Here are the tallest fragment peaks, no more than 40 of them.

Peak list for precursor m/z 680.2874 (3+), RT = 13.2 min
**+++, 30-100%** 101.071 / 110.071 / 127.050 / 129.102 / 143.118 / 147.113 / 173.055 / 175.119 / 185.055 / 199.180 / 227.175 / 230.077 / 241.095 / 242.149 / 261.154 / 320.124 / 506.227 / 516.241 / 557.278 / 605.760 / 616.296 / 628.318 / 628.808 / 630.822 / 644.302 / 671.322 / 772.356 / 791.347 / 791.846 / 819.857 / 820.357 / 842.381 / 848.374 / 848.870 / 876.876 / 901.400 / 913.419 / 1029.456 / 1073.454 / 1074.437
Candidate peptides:
1. N[Deamidated]GGGGGGGGSGLHC[Carbamidomethyl]AGNGGGGGGGPR (99%)
Molecular formula: C76H119N33O32S
Theoretical neutral mass: 2037.8420 Da
Protein: Sorting nexin-27 (SNX27, Q96L92)
Organism: Homo sapiens
Observed mass: 2037.840 Da
Labelled peaks: 110.071 imm(H) | 173.055 b2 | 175.119 y1 | 230.077 b3 | 557.278 y7 | 605.760 y14²⁺ | 671.322 y9 | 791.347 y19²⁺ | 791.846 y19²⁺ isotope | 819.857 y20²⁺ | 820.357 y20²⁺ isotope | 842.381 y11 | 848.374 y21²⁺ | 848.870 y21²⁺ isotope | 876.876 y22²⁺ | 913.419 y12 | 1073.454 y13

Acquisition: The specimen is from Homo sapiens. Sample conditions: run type: fraction series; strain: MHCC97H; material: cells; health: hepatocellular carcinoma; method: Q Exactive, data-dependent LC-MS/MS. Frag. method: HCD.